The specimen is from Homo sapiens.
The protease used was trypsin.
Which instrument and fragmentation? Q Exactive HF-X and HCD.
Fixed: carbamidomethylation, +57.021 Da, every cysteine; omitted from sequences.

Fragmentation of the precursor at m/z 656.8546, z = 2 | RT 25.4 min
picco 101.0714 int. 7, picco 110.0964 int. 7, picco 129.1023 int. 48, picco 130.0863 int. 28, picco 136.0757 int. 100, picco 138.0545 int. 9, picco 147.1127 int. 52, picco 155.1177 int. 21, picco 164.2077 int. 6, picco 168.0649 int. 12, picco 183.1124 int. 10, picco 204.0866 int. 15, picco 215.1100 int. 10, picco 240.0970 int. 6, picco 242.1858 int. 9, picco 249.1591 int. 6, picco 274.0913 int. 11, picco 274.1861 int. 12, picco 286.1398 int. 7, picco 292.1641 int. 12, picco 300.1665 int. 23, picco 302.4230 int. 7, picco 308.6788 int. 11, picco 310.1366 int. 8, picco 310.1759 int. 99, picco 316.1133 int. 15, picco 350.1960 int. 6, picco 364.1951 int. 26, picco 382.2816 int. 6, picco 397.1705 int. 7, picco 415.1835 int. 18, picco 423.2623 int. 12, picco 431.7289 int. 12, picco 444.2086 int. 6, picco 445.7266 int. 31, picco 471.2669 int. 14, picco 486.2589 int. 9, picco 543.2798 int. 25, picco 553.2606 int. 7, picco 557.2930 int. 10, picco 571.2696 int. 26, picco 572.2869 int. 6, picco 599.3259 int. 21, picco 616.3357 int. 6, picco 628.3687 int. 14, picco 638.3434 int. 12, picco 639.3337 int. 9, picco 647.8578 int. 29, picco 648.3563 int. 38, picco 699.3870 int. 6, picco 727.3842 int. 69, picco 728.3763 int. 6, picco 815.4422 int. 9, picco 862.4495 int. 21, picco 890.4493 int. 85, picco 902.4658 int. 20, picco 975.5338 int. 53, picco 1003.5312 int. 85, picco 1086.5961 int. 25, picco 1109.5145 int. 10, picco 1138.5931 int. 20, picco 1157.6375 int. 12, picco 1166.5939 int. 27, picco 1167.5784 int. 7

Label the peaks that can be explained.
y1 +K at 147.11 | y2 +Y at 310.18 | y3 +I at 423.26 | b5 at 471.27 | b6 +Q at 599.33 | b6++ at 300.17 | b7 +Q at 727.38 | b7++ at 364.20 | b8 +Y at 890.45 | b8++ at 445.73 | b9 +I at 1003.53 | b10 +Y at 1166.59 | y1-H2O at 129.10 | y1-NH3 at 130.09 | y2-H2O at 292.16 | y10-H2O at 1138.59 | a7 at 699.39 | a8 at 862.45 | a9 at 975.53 | immonium Q at 101.07 | immonium Y at 136.08

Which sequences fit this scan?
1. RGGSIQQYIYK [confident]

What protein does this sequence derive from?
Proteoglycan 4 (PRG4, Q92954), residues 1264 to 1274.

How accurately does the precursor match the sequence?
A theoretical m/z of 656.8540 puts the error at +0.8 ppm.